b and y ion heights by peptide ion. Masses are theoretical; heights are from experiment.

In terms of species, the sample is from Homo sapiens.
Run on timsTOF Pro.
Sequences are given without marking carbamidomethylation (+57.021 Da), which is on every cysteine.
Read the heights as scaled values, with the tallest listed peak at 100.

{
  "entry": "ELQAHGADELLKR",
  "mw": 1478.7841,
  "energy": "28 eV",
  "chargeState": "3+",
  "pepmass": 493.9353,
  "peaks": [[303.2139,6,"y2"],[387.2294,22,"y6++"],[416.2980,87,"y3"],[451.2587,39,"y8++"],[519.7881,100,"y9++"],[529.3820,35,"y4"],[555.3067,63,"y10++"],[579.2885,14,"b5"],[619.3360,44,"y11++"],[658.4246,20,"y5"],[675.8781,34,"y12++"],[707.3471,14,"b7"],[773.4516,29,"y6"],[822.3741,21,"b8"],[844.4887,25,"y7"],[901.5101,95,"y8"],[951.4166,25,"b9"],[1038.5691,27,"y9"]]
}

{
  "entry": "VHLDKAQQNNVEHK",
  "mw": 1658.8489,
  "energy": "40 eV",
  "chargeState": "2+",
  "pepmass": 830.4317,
  "peaks": [[237.1346,100,"b2"],[284.1717,48,"y2"],[350.2187,58,"b3"],[413.2143,51,"y3"],[465.2456,22,"b4"],[512.2827,29,"y4"],[593.3406,45,"b5"],[664.3777,26,"b6"],[740.3686,49,"y6"],[792.4363,21,"b7"],[1034.5377,44,"b9"],[1067.5228,11,"y9"],[1195.6178,48,"y10"],[1310.6448,23,"y11"],[1423.7288,11,"y12"]]
}

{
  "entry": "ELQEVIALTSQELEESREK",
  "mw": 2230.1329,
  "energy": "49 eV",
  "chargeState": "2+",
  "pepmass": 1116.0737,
  "peaks": [[243.1339,100,"b2"],[371.1925,55,"b3"],[432.2565,62,"y3"],[500.2351,78,"b4"],[519.2885,23,"y4"],[599.3035,47,"b5"],[648.3311,22,"y5"],[712.3876,70,"b6"],[777.3737,17,"y6"],[783.4247,86,"b7"],[890.4578,41,"y7"],[896.5088,33,"b8"],[997.5565,48,"b9"],[1084.5885,16,"b10"],[1234.5909,62,"y10"],[1335.6387,50,"y11"],[1448.7228,67,"y12"],[1519.7599,31,"y13"],[1632.8439,56,"y14"]]
}

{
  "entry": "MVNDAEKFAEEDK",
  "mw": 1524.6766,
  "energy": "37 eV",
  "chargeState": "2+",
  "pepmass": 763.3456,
  "peaks": [[231.1162,67,"b2"],[262.1397,92,"y2"],[345.1591,58,"b3"],[391.1823,44,"y3"],[460.1860,51,"b4"],[520.2249,60,"y4"],[531.2231,58,"b5"],[591.2620,70,"y5"],[660.2657,100,"b6"],[738.3304,90,"y6"],[788.3607,13,"b7"],[866.4254,24,"y7"],[935.4291,26,"b8"],[995.4680,26,"y8"],[1006.4662,80,"b9"],[1066.5051,24,"y9"],[1135.5088,12,"b10"],[1181.5321,42,"y10"],[1264.5514,13,"b11"],[1295.5750,13,"y11"],[1394.6434,74,"y12"]]
}

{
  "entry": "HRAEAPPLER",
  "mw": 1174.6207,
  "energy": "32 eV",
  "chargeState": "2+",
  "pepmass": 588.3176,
  "peaks": [[304.1616,34,"y2"],[417.2456,100,"y3"],[494.2470,64,"b4"],[565.2841,63,"b5"],[611.3511,78,"y5"],[682.3882,49,"y6"],[759.3896,16,"b7"],[811.4308,30,"y7"],[882.4680,88,"y8"],[1001.5163,64,"b9"]]
}

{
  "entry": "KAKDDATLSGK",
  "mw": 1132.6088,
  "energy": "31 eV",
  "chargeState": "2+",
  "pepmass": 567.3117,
  "peaks": [[291.1663,100,"y3"],[576.3351,58,"y6"],[730.3730,46,"b7"],[806.3890,41,"y8"],[843.4570,59,"b8"],[934.4840,58,"y9"],[987.5106,13,"b10"],[1005.5211,15,"y10"]]
}

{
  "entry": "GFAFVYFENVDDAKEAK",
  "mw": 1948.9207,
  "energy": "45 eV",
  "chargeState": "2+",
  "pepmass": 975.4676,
  "peaks": [[205.0972,13,"b2"],[276.1343,48,"b3"],[347.1925,36,"y3"],[423.2027,44,"b4"],[475.2875,15,"y4"],[522.2711,100,"b5"],[546.3246,31,"y5"],[661.3515,26,"y6"],[685.3344,30,"b6"],[776.3785,23,"y7"],[832.4028,19,"b7"],[875.4469,29,"y8"],[961.4454,15,"b8"],[989.4898,17,"y9"],[1075.4884,19,"b9"],[1118.5323,33,"y10"],[1265.6008,5,"y11"],[1428.6642,29,"y12"],[1527.7325,12,"y13"],[1674.8010,11,"y14"]]
}